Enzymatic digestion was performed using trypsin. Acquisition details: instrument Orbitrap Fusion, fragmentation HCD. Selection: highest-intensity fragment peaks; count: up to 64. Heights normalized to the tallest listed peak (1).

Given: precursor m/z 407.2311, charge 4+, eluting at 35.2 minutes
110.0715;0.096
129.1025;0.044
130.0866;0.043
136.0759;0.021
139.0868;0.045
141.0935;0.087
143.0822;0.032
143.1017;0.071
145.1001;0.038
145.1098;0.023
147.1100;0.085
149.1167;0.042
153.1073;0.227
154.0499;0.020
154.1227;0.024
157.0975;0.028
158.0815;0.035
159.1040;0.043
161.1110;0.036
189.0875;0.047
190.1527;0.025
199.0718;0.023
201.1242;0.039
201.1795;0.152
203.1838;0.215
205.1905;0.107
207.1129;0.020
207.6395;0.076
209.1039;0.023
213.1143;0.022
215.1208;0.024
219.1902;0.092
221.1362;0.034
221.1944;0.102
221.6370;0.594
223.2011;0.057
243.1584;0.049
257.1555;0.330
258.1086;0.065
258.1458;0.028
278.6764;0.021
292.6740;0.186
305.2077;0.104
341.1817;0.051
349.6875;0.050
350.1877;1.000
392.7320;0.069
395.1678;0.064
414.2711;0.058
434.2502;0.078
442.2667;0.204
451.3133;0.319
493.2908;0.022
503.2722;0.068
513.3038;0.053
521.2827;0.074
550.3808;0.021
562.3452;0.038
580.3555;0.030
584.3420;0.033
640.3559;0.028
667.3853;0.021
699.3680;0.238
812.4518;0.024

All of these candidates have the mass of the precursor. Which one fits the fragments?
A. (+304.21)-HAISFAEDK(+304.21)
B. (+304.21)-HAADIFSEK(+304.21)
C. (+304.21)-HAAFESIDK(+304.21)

B - (+304.21)-HAADIFSEK(+304.21). Matching b and y ions: 5 for A, 12 for B and 7 for C.

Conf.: 0.99
Assigned peaks:
mz,ion
451.3133,y(1)
580.3555,y(2)
667.3853,y(3)
442.2667,b(1)
221.6370,b(1) 2+
513.3038,b(2)
257.1555,b(2) 2+
584.3420,b(3)
292.6740,b(3) 2+
699.3680,b(4)
350.1877,b(4) 2+
812.4518,b(5)
562.3452,y(2)-H2O
341.1817,b(4)-H2O 2+
414.2711,a(1)
258.1086,int. AAD
110.0715,imm(H)
305.2077,tag ion